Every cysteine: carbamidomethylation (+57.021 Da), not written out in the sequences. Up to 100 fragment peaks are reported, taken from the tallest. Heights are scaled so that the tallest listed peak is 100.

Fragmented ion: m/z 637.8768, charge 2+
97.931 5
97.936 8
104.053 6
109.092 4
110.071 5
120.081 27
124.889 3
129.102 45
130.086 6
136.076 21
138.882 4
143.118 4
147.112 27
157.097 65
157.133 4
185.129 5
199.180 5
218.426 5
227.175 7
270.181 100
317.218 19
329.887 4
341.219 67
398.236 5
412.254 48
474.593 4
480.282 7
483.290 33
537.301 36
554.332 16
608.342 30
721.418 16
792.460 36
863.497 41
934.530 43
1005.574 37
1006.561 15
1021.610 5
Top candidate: (+43.01)-LLAAAALAGYGIK, 0.90
Theoretical neutral mass: 1273.7394 Da
Intensity explained: 86%
Bond coverage: 11 of 12
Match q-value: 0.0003
Source protein: Prohibitin (NEMVEDRAFT_v1g242223, A7S1L7)
Species: Nematostella vectensis
Assignments:
147.112  y1
317.218  y3
480.282  y4
537.301  y5
608.342  y6
721.418  y7
792.460  y8
863.497  y9
934.530  y10
1005.574  y11
157.097  b1
270.181  b2
341.219  b3
412.254  b4
483.290  b5
554.332  b6
130.086  y1-NH3
129.102  a1
157.133  int(LA-CO)
185.129  int(LA)
136.076  immonium Y

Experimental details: The sample was taken from Nematostella vectensis. The sample was digested using trypsin. Data were collected with HCD fragmentation on Q Exactive.